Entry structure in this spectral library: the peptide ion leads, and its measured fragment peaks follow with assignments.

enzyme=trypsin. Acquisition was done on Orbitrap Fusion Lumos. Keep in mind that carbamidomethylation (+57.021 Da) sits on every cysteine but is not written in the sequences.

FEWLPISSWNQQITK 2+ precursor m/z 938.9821
120.080|12(imm(F)) 130.065|3 138.055|3 159.092|100(imm(W)) 178.213|4 183.149|11(internal LP-CO) 211.143|6(internal LP) 248.160|6(y(2)+)
249.123|18(a(2)+) 255.149|6 272.176|15(internal WL-CO) 277.118|59(b(2)+) 298.119|3(internal EW-H2O) 298.176|5(internal PIS) 300.170|5(internal WL) 316.127|4(internal EW)
334.140|3 346.140|3 371.167|4(internal NQQ) 418.176|5 463.196|43(b(3)+) 489.303|3(y(4)+) 576.278|10(b(4)+) 600.333|3(y(5)-NH3+)
603.254|3 617.362|4(y(5)+) 651.352|3 731.411|10 813.386|7 830.414|4 844.387|3 917.482|11(y(7)+)
924.434|3 941.445|9 1004.513|11(y(8)+) 1054.530|7 1091.545|31(y(9)+) 1204.631|8(y(10)+) 1284.662|12(y(11)-NH3+) 1301.683|82(y(11)+)
Probability correct: 0.99

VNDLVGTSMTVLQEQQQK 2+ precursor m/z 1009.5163
129.102|6(y(1)-H2O+) 201.123|9(internal TV) 213.159|6(internal LV) 214.118|16(b(2)+) 229.117|8(internal DL) 230.077|16(internal ND) 240.097|4 240.134|5
242.150|5(internal LQ) 257.124|4(internal QQ) 258.144|5(y(2)-NH3+) 312.119|5(b(3)-NH3+) 328.186|5(internal DLV) 329.145|100(b(3)+) 343.160|30(internal NDL) 385.217|5(y(3)-H2O+)
386.209|9 397.207|10 414.235|10(a(4)+) 425.203|6(b(4)-NH3+) 442.231|25(b(4)+) 513.284|4 514.266|10(y(4)-NH3+) 531.287|16(y(4)+)
559.250|6 625.299|4 642.322|4(y(5)-H2O+) 660.331|21(y(5)+) 771.367|9(y(6)-NH3+) 788.386|25(y(6)+) 884.446|5(y(7)-NH3+) 901.471|31(y(7)+)
1000.536|12(y(8)+) 1101.577|8(y(9)+) 1102.599|7 1232.618|9(y(10)+) 1319.660|10(y(11)+) 1420.692|4(y(12)+) 1477.728|13(y(13)+) 1478.703|15
Probability correct: 0.99

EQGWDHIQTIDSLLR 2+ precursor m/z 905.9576
110.071|23(imm(H)) 129.066|9 156.076|7 159.091|13(imm(W)) 175.119|28(y(1)+) 178.192|7 223.154|10 235.117|8
240.097|18(b(2)-H2O+) 242.113|7 253.093|16(internal DH) 297.120|13(b(3)-H2O+) 315.129|11(b(3)+) 359.136|8(internal GWD) 386.237|11 455.204|13
468.198|8 488.318|70(y(4)+) 603.349|13(y(5)+) 655.856|7(y(11)++) 707.292|16 716.423|12(y(6)+) 725.306|11 735.283|31(b(6)-H2O+)
753.292|25(b(6)+) 777.403|17(y(13)++) 817.479|54(y(7)+) 832.929|8(y(14)-NH3++) 866.379|11(b(7)+) 888.433|9 927.530|13(y(8)-H2O+) 928.510|28(y(8)-NH3+)
945.531|100(y(8)+) 976.417|7(b(8)-H2O+) 1058.617|80(y(9)+) 1195.677|78(y(10)+) 1310.705|22(y(11)+) 1311.679|9 1792.894|80 1809.909|86
Probability correct: 0.99

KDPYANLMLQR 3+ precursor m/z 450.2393
104.053|12(imm(M)) 110.071|7 120.080|4 129.102|8 136.075|10(imm(Y)) 158.092|4(y(1)-NH3+) 167.092|4 171.148|4
175.118|24(y(1)+) 186.086|4(internal AN) 200.139|4 217.136|7 233.128|11(internal PY-CO) 238.628|5 242.149|5(internal LQ) 244.129|12(b(2)+)
254.150|6 261.122|9(internal PY) 286.150|12(y(2)-NH3+) 303.177|23(y(2)+) 315.166|9 332.162|7(internal PYA) 376.148|4(internal DPY) 381.223|4
399.234|5(y(3)-NH3+) 407.190|4 416.260|100(y(3)+) 446.203|7(internal PYAN) 447.193|4 504.244|38(b(4)+) 547.301|71(y(4)+) 575.282|17(b(5)+)
623.339|4 660.383|20(y(5)+) 670.367|4 672.295|25(b(6)-NH3+) 689.322|21(b(6)+) 774.423|9(y(6)+) 785.371|7 802.408|11(b(7)+)
Probability correct: 0.99

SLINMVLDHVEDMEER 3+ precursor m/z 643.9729
110.071|8(imm(H)) 170.092|6 173.128|100(a(2)+) 175.119|10(y(1)+) 199.180|4 201.123|36(b(2)+) 203.120|4 218.095|8(internal NM-CO)
228.134|21(internal IN) 246.090|16(internal NM) 253.093|4(internal DH) 304.161|19(y(2)+) 314.207|4(b(3)+) 345.159|17(internal NMV) 359.174|12(internal INM) 366.176|7(internal LDH)
465.246|5(internal VLDH) 564.241|26(y(4)+) 679.271|14(y(5)+) 705.357|4 710.325|5 808.309|21(y(6)+) 808.851|5(y(13)++) 809.341|46
809.854|17 818.443|4 907.381|39(y(7)+) 1044.438|68(y(8)+) 1141.453|4(y(9)-H2O+) 1159.464|56(y(9)+) 1254.538|4(y(10)-H2O+) 1272.549|66(y(10)+)
1282.523|6 1371.617|32(y(11)+) 1503.666|32 1583.652|4 1600.677|10 1628.678|4 1713.766|7 1730.788|40
Probability correct: 0.99

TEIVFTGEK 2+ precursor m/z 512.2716
101.071|3 102.055|3(imm(E)) 113.071|5 120.081|3(imm(F)) 129.102|7(y(1)-H2O+) 140.070|13 147.113|7(y(1)+) 159.076|4(internal TG)
159.091|4 161.074|4 168.065|9 185.092|11 185.165|8(internal IV-CO) 187.070|3(internal GE) 203.102|84(a(2)+) 213.087|3(b(2)-H2O+)
213.159|6(internal IV) 215.139|3 231.097|85(b(2)+) 249.123|3(internal FT) 258.144|3(y(2)-H2O+) 276.155|4(y(2)+) 288.122|3 333.176|21(y(3)+)
344.181|12(b(3)+) 416.211|3(y(4)-H2O+) 434.224|31(y(4)+) 435.186|4(internal FTGE) 534.258|3 563.282|5(y(5)-H2O+) 581.292|65(y(5)+) 648.320|7
662.352|4(y(6)-H2O+) 680.360|77(y(6)+) 747.392|3 775.434|4(y(7)-H2O+) 793.444|100(y(7)+) 834.421|7 904.475|3(y(8)-H2O+) 922.485|9(y(8)+)
Probability correct: 0.99